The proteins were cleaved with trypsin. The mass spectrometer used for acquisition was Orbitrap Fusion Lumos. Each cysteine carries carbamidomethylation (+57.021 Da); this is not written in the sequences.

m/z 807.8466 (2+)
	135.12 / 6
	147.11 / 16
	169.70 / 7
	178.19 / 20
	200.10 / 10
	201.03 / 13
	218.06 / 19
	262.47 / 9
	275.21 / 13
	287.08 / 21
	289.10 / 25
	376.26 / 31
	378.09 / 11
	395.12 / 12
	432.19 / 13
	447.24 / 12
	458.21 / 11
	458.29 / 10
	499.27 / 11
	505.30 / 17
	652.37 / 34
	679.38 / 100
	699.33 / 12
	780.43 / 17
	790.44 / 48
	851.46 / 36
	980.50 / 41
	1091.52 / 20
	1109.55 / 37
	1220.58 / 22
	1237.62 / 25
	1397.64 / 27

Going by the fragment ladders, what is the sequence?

In neutral form, the 2+ precursor at m/z 807.8466 has a mass of 1613.679 Da.

The y series is read from the C-terminus and starts from water plus a proton (19.018):
y1 147.11: +128.09 = K
y2 275.21: +128.10 = K
y3 376.26: +101.05 = T
y4 505.30: +129.04 = E
y5 652.37: +147.07 = F
y6 780.43: +128.06 = Q
y7 851.46: +71.03 = A
y8 980.50: +129.04 = E
y9 1109.55: +129.05 = E
y10 1237.62: +128.07 = Q
y11 1397.64: +160.02 = C(+57.02)
MH+ - last y ion: 217.05 = a gap, perhaps C(+57.02) + G

b ions: N-terminus first, starting mass one proton (1.007):
b2 218.06: +217.05 = a gap, perhaps C(+57.02) + G
b3 378.09: +160.03 = C(+57.02)

Result: [217.05]CQEEAQFETKK, incomplete where a mass is shown.

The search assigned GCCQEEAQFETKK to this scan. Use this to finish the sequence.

217.05: GC(cam), 217.052 by calculation
Whole peptide: calculated 1613.681 Da, measured 1613.679.

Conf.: 0.99
Annotation: y8 980.50; y9 1109.55; y7 851.46; y5 652.37; y3 376.26; y11 1397.64; y10 1237.62; int CQ 289.10; y10-NH3 1220.58; y9-H2O 1091.52; b2 218.06; y6 780.43; y4 505.30; y1 147.11; y2 275.21; y11²⁺ 699.33; b3 378.09; int AQ 200.10